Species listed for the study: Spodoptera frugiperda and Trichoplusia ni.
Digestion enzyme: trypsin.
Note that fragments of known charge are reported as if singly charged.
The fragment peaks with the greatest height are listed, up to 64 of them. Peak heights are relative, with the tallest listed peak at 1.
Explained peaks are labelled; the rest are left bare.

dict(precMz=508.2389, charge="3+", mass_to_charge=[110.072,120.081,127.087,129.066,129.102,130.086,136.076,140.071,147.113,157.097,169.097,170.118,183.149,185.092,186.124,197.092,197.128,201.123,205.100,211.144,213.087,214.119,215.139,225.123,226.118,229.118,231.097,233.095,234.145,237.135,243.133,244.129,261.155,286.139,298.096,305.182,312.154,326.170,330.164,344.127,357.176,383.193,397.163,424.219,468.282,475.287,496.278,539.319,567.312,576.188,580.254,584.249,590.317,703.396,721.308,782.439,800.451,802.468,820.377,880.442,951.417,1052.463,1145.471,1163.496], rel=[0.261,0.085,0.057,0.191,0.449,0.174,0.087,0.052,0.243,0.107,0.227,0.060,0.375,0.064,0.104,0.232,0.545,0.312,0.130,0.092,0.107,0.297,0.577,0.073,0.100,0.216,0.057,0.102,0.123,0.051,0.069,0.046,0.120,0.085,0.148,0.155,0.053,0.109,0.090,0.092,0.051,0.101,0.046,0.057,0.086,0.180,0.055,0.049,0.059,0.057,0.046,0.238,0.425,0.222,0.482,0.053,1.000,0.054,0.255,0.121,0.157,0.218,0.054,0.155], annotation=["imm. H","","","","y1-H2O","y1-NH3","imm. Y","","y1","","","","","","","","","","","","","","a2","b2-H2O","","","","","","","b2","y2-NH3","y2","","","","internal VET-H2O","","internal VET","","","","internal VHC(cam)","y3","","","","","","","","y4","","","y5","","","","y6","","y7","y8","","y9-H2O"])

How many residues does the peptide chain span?
12 residues.

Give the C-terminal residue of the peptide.
The residue is lysine (K).

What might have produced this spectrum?
  EIVETMVHC(cam)YNK [firm]

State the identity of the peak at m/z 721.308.
The ion at m/z 721.308 is y5, corresponding to the last 5 residues (HCYNK), charge 1+.

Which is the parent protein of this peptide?
Protein argonaute-1 (LOC118278456, A0A0K0K6W5, Spodoptera frugiperda), residues 122 to 133; it is shared, with other genes numbering 1.

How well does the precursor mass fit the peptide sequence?
By calculation the m/z is 508.2391, which means an error of -0.5 ppm.